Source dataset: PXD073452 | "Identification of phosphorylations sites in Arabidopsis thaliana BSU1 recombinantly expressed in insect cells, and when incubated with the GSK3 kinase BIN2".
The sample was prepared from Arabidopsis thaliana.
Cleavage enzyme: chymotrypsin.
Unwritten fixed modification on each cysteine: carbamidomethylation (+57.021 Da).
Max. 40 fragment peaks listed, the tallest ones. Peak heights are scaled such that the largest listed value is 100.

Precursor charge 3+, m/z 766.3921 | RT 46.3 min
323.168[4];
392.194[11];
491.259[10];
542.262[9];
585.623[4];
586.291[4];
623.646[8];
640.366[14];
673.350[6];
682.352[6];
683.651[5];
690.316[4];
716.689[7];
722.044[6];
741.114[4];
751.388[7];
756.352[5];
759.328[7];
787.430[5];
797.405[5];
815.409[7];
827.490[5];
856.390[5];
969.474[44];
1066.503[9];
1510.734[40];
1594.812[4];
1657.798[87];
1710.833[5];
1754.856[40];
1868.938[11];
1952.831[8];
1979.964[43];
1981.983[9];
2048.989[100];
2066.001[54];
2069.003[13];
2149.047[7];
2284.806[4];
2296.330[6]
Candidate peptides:
1. MHQPHQPLPPTVM[Oxidation]FPPQSVL | 0.90
Molecular formula: C105H161N27O27S2
Error: +2.1 ppm
Backbone bonds with an ion: 7 of 19
Protein match: Beta-casein (CSN2, P02666)
Species: Bos taurus
Measured neutral mass: 2296.154 Da
Residues the ladder does not order: M1-P7, P9-V12, P16-Q17, S18-L20
Fragment assignments:
323.168[4] none;
392.194[11] none;
491.259[10] none;
542.262[9] int(PPTVM[Oxidation]);
585.623[4] none;
586.291[4] none;
623.646[8] none;
640.366[14] y(6);
673.350[6] b(12)-H2O++;
682.352[6] b(12)++;
683.651[5] none;
690.316[4] none;
716.689[7] none;
722.044[6] none;
741.114[4] none;
751.388[7] none;
756.352[5] none;
759.328[7] none;
787.430[5] y(7);
797.405[5] none;
815.409[7] none;
827.490[5] none;
856.390[5] b(7);
969.474[44] b(8);
1066.503[9] none;
1510.734[40] b(13);
1594.812[4] none;
1657.798[87] b(14);
1710.833[5] none;
1754.856[40] b(15);
1868.938[11] none;
1952.831[8] none;
1979.964[43] b(17);
1981.983[9] none;
2048.989[100] b(18)-H2O;
2066.001[54] none;
2069.003[13] none;
2149.047[7] b(19)-NH3;
2284.806[4] none;
2296.330[6] none